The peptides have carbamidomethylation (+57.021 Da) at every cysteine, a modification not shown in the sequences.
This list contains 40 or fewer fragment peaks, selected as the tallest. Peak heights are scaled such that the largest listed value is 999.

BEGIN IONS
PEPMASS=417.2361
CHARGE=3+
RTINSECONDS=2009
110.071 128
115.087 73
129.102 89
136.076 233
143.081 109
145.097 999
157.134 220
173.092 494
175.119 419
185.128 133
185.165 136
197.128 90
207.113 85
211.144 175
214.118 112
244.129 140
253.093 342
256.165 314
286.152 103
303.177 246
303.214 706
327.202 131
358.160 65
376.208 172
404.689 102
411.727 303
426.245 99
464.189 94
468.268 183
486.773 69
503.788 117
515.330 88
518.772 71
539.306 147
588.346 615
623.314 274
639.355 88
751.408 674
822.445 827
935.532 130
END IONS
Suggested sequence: TAAAIAYGLDKR
P(correct): 99%
PTMs: none | Calculated mass: 1248.6826 Da | Mass error: +3.1 ppm | Intensity explained: 76% | Protein: Endoplasmic reticulum chaperone BiP (HSPA5, P11021) | Position in protein: 203-214 | Measured neutral mass: 1248.686 Da
Annotation: 115.087 internal AA-CO, 136.076 immonium Y, 143.081 internal AA, 145.097 a2, 157.134 internal AI-CO, 173.092 b2, 175.119 y1, 185.128 internal AI, 214.118 internal AAA, 244.129 b3, 256.165 internal AAI, 303.214 y2, 327.202 internal AAAI, 376.208 y6²⁺, 411.727 y7²⁺, 468.268 y8²⁺, 503.788 y9²⁺, 539.306 y10²⁺, 588.346 y5, 751.408 y6, 822.445 y7, 935.532 y8

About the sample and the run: Sample: Homo sapiens. For these spectra the fragmentation method was HCD.